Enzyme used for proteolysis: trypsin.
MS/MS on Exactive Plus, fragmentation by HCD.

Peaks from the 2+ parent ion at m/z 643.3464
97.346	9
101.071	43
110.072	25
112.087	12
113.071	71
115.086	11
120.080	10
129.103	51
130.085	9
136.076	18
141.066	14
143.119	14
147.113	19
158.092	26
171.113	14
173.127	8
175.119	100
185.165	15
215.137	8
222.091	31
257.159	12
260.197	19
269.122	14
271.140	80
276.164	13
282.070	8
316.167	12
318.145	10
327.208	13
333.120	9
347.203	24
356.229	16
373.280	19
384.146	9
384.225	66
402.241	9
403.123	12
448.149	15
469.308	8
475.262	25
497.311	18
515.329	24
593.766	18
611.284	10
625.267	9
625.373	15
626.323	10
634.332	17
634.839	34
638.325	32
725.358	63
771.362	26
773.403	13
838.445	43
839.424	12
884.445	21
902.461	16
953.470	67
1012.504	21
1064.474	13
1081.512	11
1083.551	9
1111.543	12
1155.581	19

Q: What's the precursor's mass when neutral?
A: Using (m/z − 1.00728) × 2, the mass is 1284.678 Da.

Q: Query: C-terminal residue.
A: Arginine [R].

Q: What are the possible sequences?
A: IGGREEELQVR (prob. 99%)

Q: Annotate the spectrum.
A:
y1: 175.119
y3: 402.241
y4: 515.329
y6: 773.403
y7: 902.461
b2: 171.113
b7: 771.362
b8: 884.445
b9: 1012.504
y1-NH3: 158.092
y2-NH3: 257.159
y10-NH3: 1155.581
a2: 143.119
p-H2O^2: 634.332
p-NH3^2: 634.839
imm(Q): 101.071
imm(R-NH3): 112.087